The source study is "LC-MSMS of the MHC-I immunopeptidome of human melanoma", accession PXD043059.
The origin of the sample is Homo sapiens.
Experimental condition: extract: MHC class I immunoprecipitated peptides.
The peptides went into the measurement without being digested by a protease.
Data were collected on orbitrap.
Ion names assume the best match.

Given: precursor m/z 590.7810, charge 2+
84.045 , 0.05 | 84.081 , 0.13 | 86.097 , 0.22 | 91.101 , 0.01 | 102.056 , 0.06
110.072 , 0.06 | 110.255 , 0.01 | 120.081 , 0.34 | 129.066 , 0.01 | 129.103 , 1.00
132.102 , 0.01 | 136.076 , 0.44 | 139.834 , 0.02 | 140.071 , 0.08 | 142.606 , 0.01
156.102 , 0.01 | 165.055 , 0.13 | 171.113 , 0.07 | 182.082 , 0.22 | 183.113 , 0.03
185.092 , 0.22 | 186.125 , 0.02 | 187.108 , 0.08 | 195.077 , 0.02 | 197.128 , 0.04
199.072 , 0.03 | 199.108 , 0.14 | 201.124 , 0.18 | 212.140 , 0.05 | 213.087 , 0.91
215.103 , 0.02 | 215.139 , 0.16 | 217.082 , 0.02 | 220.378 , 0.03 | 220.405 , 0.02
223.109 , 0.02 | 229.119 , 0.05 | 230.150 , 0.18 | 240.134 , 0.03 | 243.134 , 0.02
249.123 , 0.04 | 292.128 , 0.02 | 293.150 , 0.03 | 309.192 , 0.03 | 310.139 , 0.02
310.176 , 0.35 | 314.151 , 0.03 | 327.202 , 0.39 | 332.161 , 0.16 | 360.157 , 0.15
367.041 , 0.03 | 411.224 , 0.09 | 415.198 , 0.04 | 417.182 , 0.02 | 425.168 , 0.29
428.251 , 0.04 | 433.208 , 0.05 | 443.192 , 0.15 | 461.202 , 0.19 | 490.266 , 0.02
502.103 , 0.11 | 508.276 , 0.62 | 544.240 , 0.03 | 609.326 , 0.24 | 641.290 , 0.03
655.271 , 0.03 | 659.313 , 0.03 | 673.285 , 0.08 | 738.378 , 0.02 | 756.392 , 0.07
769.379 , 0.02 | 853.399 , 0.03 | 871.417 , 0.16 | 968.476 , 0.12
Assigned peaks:
182.082 → y1 +Y
310.176 → y2 +K
411.224 → y3 +T
508.276 → y4 +P
609.326 → y5 +T
756.392 → y6 +F
871.417 → y7 +D
968.476 → y8 +P
213.087 → b2 +[Gln->pyro-Glu]-QT
310.139 → b3 +P
425.168 → b4 +D
673.285 → b6 +FT
293.150 → y2-NH3
490.266 → y4-H2O
738.378 → y6-H2O
195.077 → b2-H2O
292.128 → b3-H2O
655.271 → b6-H2O
84.045 → a1
185.092 → a2
171.113 → int(TP-CO)
199.108 → int(TP)
212.140 → int(TK-H2O)
230.150 → int(TK)
249.123 → int(FT)
309.192 → int(PTK-H2O)
327.202 → int(PTK)
360.157 → int(PDF)
428.251 → int(TPTK)
461.202 → int(TPDF)
84.081 → imm K-NH3
120.081 → imm F
136.076 → imm Y
Plausible peptides:
#1 [Gln->pyro-Glu]-QTPDFTPTKY	0.99
Elemental formula: C55H77N11O18 | Calculated monoisotopic mass: 1179.5448 Da | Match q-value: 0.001